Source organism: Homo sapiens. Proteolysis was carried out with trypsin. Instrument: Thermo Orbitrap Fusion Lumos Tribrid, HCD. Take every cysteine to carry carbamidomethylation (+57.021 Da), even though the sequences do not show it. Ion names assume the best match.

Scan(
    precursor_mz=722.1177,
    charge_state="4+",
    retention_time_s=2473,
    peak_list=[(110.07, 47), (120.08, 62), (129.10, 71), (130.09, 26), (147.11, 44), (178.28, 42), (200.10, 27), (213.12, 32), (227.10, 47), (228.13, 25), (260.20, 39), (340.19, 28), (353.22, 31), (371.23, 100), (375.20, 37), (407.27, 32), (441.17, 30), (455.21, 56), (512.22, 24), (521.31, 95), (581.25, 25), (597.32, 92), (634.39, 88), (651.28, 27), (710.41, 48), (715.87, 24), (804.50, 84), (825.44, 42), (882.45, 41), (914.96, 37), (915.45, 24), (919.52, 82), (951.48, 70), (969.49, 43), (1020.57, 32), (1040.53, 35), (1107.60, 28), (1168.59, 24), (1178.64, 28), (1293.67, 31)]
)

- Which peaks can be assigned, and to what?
  371.23 [b(3)]; 521.31 [y(4)]; 597.32 [b(5)]; 634.39 [y(5)]; 804.50 [y(7)]; 919.52 [y(8)]; 129.10 [y(1)-H2O]; 951.48 [b(9)-H2O]; 120.08 [Imm-F]; 455.21 [int(PELD)]; 710.41 [b(6)]; 227.10 [int(EP)]; 110.07 [Imm-H]; 147.11 [y(1)]; 969.49 [b(9)]; 825.44 [b(7)]; 882.45 [b(8)]; 260.20 [y(2)]; 914.96 [y(17)-NH3^2]; 375.20 [int(INF)]; 1040.53 [b(10)]; 407.27 [y(3)]; 1020.57 [y(9)]; 1293.67 [y(12)]; 353.22 [b(3)-H2O]; 441.17 [int(TSHD)]; 1178.64 [y(11)]; 340.19 [int(IEP)]; 1107.60 [y(10)]; 200.10 [int(AQ)]; 130.09 [y(1)-NH3]; 228.13 [int(QV)]; 715.87 [y(13)^2]; 1168.59 [b(11)]

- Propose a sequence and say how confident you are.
  KIEPELDGSAQVTSHDASTN(deam)GLINFIK
Estimated confidence: confident